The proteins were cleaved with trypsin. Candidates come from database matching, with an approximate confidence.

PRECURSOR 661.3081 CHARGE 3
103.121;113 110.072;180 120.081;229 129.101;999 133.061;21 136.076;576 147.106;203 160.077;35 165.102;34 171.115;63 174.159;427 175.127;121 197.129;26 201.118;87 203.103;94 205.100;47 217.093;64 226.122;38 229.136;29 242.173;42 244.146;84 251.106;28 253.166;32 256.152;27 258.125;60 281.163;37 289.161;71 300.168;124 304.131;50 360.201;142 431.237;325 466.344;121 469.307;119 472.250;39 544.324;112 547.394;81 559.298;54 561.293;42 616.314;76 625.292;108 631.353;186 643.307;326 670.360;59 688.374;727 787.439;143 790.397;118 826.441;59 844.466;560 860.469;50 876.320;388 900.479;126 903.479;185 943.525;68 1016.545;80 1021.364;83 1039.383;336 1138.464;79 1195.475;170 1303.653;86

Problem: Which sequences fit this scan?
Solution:
1) KDDDDASEYVGVGSIAAGGR: 0.99

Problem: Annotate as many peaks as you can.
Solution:
mz,ion
136.08,immonium Y
226.12,b2-H2O
289.16,y3
360.20,y4
431.24,y5
544.32,y6
631.35,y7
670.36,y8-H2O
688.37,y8
787.44,y9
826.44,y10-H2O
844.47,y10
876.32,b8
943.53,y11
1021.36,b9-H2O
1039.38,b9
1138.46,b10
1195.48,b11